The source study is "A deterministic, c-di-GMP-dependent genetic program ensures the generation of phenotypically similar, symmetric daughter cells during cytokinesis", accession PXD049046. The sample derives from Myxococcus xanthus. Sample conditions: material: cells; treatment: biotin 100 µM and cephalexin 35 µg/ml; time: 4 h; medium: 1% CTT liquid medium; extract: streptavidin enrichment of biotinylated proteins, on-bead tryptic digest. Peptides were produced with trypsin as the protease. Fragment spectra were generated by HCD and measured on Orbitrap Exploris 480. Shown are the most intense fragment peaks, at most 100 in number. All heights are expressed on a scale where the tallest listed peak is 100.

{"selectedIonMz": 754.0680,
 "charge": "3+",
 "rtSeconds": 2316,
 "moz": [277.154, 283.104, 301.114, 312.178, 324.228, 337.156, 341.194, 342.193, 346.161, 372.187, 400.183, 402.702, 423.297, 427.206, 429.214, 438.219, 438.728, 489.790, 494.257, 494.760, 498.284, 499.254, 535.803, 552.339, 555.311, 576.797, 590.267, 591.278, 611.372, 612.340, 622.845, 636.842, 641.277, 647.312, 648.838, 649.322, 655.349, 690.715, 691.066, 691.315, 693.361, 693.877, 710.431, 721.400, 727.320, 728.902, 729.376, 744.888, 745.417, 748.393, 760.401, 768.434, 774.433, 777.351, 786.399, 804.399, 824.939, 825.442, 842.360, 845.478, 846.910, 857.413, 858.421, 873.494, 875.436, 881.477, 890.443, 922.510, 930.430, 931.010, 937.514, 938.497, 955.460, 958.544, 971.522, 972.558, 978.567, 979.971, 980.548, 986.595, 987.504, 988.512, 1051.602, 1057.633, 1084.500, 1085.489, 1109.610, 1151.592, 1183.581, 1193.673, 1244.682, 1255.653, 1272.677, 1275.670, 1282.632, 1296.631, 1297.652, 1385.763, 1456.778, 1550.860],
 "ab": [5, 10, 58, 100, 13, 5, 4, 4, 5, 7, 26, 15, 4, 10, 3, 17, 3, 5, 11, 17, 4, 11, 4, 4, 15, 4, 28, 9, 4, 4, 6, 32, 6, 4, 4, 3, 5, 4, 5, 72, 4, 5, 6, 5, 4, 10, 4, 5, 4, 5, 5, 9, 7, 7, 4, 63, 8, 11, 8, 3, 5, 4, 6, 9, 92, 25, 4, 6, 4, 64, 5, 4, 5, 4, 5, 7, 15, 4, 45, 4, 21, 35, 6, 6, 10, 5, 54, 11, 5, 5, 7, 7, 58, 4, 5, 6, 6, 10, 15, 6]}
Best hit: DGQVVIRPIMYIALTYDHR
How sure: almost certain
Modified residues: none
Chemical formula: C102H162N28O28S
Theoretical neutral mass: 2259.1834 Da
Bond coverage: 14 of 18
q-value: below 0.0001
Source protein: Dihydrolipoyllysine-residue succinyltransferase (sucB, A0A7Y4IQQ1)
Precursor neutral mass: 2259.182 Da
Order not shown by the fragments: D1-Q3, P8-I9, H18-R19
Annotated peaks: YI internal = 277.154, b3-H2O = 283.104, b3 = 301.114, y2 = 312.178, y5-H2O^2+ = 337.156, y5^2+ = 346.161, a4 = 372.187, b4 = 400.183, y6^2+ = 402.702, y3 = 427.206, y7-H2O^2+ = 429.214, y7^2+ = 438.219, b9^2+ = 489.790, y8^2+ = 494.760, RPIM internal = 498.284, b5 = 499.254, b10^2+ = 555.311, y4 = 590.267, b6 = 612.340, b11^2+ = 636.842, y5 = 691.315, b13^2+ = 728.902, precursor-NH3^3+ = 748.393, b7 = 768.434, y6-H2O = 786.399, y6 = 804.399, y13^2+ = 824.939, y13^2+ 13C = 825.442, y7-NH3 = 858.421, y7 = 875.436, y14^2+ = 881.477, y15-NH3^2+ = 922.510, y15^2+ = 931.010, b9 = 978.567, y16^2+ = 980.548, y8 = 988.512, b10 = 1109.610, y9 = 1151.592, a11 = 1244.682, b11-NH3 = 1255.653, b11 = 1272.677, y10 = 1282.632, b12 = 1385.763, b13 = 1456.778